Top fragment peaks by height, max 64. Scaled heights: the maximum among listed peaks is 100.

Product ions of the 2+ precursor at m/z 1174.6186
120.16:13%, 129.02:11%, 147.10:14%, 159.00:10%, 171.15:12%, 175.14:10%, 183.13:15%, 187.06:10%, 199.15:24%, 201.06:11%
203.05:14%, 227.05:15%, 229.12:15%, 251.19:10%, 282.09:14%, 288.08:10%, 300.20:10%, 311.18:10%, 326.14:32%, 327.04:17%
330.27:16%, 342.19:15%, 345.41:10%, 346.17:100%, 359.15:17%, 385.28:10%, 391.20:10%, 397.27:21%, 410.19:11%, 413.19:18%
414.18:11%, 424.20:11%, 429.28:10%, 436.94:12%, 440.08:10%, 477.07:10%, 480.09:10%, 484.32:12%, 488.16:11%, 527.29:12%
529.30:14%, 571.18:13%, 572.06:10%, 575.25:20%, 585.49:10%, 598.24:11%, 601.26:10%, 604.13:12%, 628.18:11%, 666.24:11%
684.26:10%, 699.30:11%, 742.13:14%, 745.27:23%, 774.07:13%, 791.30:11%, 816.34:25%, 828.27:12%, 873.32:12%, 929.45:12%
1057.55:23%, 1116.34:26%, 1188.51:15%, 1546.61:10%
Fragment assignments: 147.10 y1 +K | 359.15 y3 +LV | 488.16 y4 +E | 575.25 y5 +S | 745.27 y7 +GI | 816.34 y8 +A | 929.45 y9 +I | 1057.55 y11 +GA | 529.30 y11++ | 1188.51 y12 +M | 1546.61 y16 | 774.07 y16++ | 199.15 b2 +VV | 346.17 b3 +M(ox) | 477.07 b4 +M | 873.32 b8 | 129.02 y1-H2O | 229.12 y2-NH3 | 342.19 y3-NH3 | 171.15 a2
Peptide matches: {"VVM(ox)MPLDASSLMGAIAGISELVK": "65%", "VVMM(ox)PLDASSLMGAIAGISELVK": "35%"}
Too few site-determining ions to place the modification firmly.

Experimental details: This sample is of Salmonella phage SPN3US origin. Sample details: material: cells; medium: M9CA medium with glucose. Enzyme: trypsin. Source instrument: Orbitrap Fusion Lumos. Expect fragment mass errors of up to 0.5 m/z.